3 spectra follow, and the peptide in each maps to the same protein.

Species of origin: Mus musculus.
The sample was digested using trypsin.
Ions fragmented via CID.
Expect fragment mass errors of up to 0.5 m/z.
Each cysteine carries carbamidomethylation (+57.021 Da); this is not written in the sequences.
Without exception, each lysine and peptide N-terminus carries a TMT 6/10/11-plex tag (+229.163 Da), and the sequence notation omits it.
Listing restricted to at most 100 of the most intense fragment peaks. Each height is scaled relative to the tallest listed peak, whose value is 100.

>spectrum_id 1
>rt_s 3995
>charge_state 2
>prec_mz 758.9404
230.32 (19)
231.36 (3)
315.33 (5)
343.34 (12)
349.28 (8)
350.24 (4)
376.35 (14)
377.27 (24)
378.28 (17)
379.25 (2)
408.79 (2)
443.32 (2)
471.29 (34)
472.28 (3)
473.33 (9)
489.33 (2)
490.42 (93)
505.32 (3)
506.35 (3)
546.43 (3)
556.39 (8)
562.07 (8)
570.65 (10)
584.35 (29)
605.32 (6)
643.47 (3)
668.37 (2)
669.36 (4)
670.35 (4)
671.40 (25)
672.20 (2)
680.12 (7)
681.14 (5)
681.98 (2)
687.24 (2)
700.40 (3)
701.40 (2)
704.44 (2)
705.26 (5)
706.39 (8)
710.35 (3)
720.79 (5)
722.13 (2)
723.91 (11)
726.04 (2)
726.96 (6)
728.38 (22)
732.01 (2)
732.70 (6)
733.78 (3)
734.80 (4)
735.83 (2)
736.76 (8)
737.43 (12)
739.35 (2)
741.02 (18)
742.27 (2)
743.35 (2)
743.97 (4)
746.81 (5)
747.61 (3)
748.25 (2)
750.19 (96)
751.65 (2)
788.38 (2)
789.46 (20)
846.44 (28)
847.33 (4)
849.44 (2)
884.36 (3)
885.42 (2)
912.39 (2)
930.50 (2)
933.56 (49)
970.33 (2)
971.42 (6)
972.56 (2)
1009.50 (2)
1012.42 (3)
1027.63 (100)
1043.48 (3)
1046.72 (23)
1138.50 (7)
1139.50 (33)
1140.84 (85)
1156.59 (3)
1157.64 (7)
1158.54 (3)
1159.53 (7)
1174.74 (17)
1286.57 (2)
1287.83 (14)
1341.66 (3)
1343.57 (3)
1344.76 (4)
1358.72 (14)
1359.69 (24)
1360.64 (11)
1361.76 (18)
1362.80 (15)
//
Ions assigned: 376.35 -> y1 +K, 490.42 -> y2 +N, 605.32 -> y3 +D, 789.46 -> y5 +PS, 846.44 -> y6 +G, 933.56 -> y7 +S, 1046.72 -> y8 +L, 1174.74 -> y9 +Q, 343.34 -> b1 +L, 471.29 -> b2 +Q, 584.35 -> b3 +L, 671.40 -> b4 +S, 728.38 -> b5 +G, 1027.63 -> b8 +PSD, 473.33 -> y2-NH3, 1156.59 -> y9-H2O, 1157.64 -> y9-NH3, 315.33 -> a1, 556.39 -> a3, 643.47 -> a4, 750.19 -> precursor-H2O^2+, 847.33 -> y6 13C, 1158.54 -> y9-NH3 13C
Assignment: LQLSGPSDNK
Match confidence: almost certain
Runners-up: none

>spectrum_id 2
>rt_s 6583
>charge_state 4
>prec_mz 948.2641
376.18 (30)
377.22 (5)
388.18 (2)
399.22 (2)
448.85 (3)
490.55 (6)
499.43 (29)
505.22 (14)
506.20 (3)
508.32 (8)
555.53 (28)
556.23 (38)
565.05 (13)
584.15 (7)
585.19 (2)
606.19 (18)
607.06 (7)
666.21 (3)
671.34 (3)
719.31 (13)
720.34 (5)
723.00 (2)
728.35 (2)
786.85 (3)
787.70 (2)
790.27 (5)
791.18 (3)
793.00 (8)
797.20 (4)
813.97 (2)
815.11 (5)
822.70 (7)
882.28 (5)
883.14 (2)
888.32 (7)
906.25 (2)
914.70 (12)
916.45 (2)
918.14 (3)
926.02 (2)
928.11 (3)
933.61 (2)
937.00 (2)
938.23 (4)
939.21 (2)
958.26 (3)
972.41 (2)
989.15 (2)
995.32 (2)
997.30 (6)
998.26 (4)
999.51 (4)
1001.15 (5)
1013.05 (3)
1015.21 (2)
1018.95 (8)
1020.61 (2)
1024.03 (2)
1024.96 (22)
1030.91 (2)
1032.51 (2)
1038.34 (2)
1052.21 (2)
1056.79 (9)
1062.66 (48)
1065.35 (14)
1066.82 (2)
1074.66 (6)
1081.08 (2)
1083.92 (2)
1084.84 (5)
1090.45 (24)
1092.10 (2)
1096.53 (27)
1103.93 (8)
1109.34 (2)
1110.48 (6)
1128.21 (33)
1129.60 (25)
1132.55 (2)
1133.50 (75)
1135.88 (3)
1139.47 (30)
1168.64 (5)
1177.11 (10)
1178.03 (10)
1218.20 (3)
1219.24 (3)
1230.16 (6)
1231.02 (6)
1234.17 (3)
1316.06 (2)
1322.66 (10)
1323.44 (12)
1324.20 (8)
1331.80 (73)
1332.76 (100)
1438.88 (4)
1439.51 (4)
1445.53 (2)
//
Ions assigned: 376.18 -> y1 +K, 505.22 -> y2 +E, 606.19 -> y3 +T, 719.31 -> y4 +L, 790.27 -> y5 +A, 1177.11 -> y19^2+, 1438.88 -> y24^2+, 388.18 -> b2 +SA, 584.15 -> b4 +PV, 671.34 -> b5 +S, 728.35 -> b6 +G, 565.05 -> b10^2+, 914.70 -> b16^2+, 1230.16 -> b22^2+, 1322.66 -> y22-H2O^2+, 556.23 -> a4, 1331.80 -> y10 or y22^2+, 377.22 -> y1 13C, 506.20 -> y2 13C, 585.19 -> b4 13C, 607.06 -> y3 13C, 720.34 -> y4 13C, 791.18 -> y5 13C
Assignment: SAPVSGSVTIPVLFNESTMAQLNGELQALTEK
Match confidence: almost certain
Runners-up: none

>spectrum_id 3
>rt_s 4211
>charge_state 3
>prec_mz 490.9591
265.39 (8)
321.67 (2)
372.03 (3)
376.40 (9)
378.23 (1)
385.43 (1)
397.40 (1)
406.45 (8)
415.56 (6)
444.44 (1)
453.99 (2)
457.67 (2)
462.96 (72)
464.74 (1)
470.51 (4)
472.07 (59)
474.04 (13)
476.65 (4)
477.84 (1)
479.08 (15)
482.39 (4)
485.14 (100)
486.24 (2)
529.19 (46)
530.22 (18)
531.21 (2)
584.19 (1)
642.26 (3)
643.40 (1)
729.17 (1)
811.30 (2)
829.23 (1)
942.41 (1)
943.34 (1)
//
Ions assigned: 529.19 -> y4, 265.39 -> y4^2+, 642.26 -> y5 +I, 472.07 -> b8^2+, 811.30 -> b7-H2O, 462.96 -> b8-H2O^2+, 530.22 -> y4 13C, 643.40 -> y5 13C
Assignment: ALAVGTSIPAWR
Match confidence: almost certain
Runners-up: none

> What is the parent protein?
Protein FAM171A2 (Fam171a2, A2A699).

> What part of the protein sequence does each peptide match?
ALAVGTSIPAWR (243-254), LQLSGPSDNK (354-363), SAPVSGSVTIPVLFNESTMAQLNGELQALTEK (606-637).

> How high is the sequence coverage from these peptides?
The covered part amounts to 54 of 822 residues (7%).